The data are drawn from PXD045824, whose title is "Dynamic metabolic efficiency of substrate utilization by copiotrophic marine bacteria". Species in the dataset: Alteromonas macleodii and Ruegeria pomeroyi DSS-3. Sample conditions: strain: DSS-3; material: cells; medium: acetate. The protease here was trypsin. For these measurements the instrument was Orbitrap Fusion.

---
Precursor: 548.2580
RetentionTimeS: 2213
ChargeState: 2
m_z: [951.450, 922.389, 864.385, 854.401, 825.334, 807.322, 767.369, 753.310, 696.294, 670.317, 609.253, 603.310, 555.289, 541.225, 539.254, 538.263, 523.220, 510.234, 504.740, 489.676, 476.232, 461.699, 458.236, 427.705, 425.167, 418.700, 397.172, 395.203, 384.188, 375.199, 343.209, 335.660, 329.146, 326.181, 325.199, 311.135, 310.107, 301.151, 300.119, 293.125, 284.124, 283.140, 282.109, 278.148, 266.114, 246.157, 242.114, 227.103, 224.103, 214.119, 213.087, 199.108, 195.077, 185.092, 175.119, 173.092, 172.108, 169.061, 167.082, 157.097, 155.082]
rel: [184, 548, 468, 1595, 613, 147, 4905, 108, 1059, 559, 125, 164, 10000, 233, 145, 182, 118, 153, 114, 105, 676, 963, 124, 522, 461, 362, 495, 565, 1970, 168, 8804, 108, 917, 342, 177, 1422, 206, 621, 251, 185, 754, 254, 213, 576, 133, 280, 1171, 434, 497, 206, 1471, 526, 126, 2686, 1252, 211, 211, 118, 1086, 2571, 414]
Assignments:
175.119  y(1)
246.157  y(2)
343.209  y(3)
458.236  y(4)
555.289  y(5)
278.148  y(5)++
670.317  y(6)
335.660  y(6)++
767.369  y(7)
384.188  y(7)++
854.401  y(8)
427.705  y(8)++
951.450  y(9)
476.232  y(9)++
504.740  y(10)++
242.114  b(3)
329.146  b(4)
541.225  b(6)
753.310  b(8)
325.199  y(3)-H2O
326.181  y(3)-NH3
538.263  y(5)-NH3
418.700  y(8)-H2O++
224.103  b(3)-H2O
311.135  b(4)-H2O
523.220  b(6)-H2O
214.119  a(3)
301.151  a(4)
539.254  p-H2O++
155.082  internal GP
157.097  internal PS-CO
167.082  internal PS-H2O
185.092  internal PS
213.087  internal PD
282.109  internal SPD-H2O
284.124  internal DPA
300.119  internal SPD
397.172  internal PSPD
425.167  internal PDPD
609.253  internal PSPDPD
Candidates:
1. SGPSPDPDPAR (confidence 0.99)
Matched intensity: 87%
Cleavages seen: 10 of 10
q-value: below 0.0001
Protein match: Uncharacterized protein (SPO0311, Q5LXA5)
Protein positions: 2-12
Protein's organism: Ruegeria pomeroyi
Observed mass: 1094.501 Da
Stretches of unproven order: none
Probable co-eluting peptide: ATPEGEDGYR, 2+, precursor 547.74. Ions: b(2) 173.092, y(3) 395.203, y(4) 510.234, y(6) 696.294, y(7) 825.334, y(8) 922.389